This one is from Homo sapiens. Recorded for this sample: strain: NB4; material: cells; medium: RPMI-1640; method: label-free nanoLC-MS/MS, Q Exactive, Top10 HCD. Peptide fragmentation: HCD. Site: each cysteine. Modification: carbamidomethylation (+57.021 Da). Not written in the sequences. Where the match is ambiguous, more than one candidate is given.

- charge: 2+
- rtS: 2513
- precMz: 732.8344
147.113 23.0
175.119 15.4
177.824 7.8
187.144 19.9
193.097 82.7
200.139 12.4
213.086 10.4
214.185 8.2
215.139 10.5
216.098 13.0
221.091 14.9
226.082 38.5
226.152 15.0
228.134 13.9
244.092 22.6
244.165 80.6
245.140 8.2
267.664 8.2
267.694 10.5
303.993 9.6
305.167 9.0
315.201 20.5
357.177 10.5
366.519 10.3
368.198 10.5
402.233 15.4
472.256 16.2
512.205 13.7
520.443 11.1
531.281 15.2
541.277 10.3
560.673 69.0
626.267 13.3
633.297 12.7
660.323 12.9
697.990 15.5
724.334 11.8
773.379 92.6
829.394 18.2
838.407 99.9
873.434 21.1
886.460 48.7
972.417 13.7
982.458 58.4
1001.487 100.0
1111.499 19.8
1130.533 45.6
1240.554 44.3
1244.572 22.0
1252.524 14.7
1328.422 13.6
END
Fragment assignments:
mz,ion
147.113,y1
193.097,a2
200.139,int(IN-CO)
216.098,int(NE-CO)
221.091,b2
226.082,int(NE-H2O)
228.134,int(IN)
244.092,int(NE)
244.165,y2
315.201,y3
402.233,y4
531.281,y5
773.379,y7
886.460,y8
1001.487,y9
1130.533,y10
1244.572,y11
Match: GYNEDINQESAPK
Estimated probability: 0.99
Modified residues: none; Calculated mass: 1463.6529 Da; Precursor error: +1.0 ppm; Cleavages seen: 10 of 12; Residues whose order the peaks leave open: G1-Y2, N7-Q8